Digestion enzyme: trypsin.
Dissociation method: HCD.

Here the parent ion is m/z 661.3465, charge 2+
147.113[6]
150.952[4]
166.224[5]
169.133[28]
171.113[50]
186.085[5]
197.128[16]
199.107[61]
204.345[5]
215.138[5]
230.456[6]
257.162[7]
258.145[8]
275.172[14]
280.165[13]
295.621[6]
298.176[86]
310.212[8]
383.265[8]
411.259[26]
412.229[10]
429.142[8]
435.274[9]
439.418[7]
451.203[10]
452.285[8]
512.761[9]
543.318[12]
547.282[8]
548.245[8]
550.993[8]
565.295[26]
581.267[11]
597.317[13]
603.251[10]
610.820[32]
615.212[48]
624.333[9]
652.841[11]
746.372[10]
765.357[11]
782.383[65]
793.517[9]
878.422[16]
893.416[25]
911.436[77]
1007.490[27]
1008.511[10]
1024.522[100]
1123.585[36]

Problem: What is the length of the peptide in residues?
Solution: 12 amino acid residues.

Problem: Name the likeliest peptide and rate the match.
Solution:
  TPVLEGQANHQK [0.99]

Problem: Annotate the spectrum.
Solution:
m/z 147.11: y1
m/z 169.13: internal-PV-CO
m/z 171.11: a2
m/z 186.09: internal-GQ
m/z 197.13: internal-PV
m/z 199.11: b2
m/z 257.16: y2-H2O
m/z 258.15: y2-NH3
m/z 275.17: y2
m/z 280.17: b3-H2O
m/z 298.18: b3
m/z 310.21: internal-PVL
m/z 383.27: a4
m/z 411.26: b4
m/z 412.23: y3
m/z 451.20: internal-QANH
m/z 512.76: y9²⁺
m/z 597.32: b6
m/z 610.82: y11²⁺
m/z 624.33: internal-PVLEGQ
m/z 652.84: parent-NH3²⁺
m/z 765.36: y7-NH3
m/z 782.38: y7
m/z 893.42: y8-H2O
m/z 911.44: y8
m/z 1007.49: y9-NH3
m/z 1024.52: y9
m/z 1123.59: y10

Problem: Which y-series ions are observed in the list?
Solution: y1, y2, y3, y7, y8, y9, y10 and y11.

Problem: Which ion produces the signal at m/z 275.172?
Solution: The peak at m/z 275.172 is y2: the last 2 residues (QK), charge 1+.

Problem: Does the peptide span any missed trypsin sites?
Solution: No, none.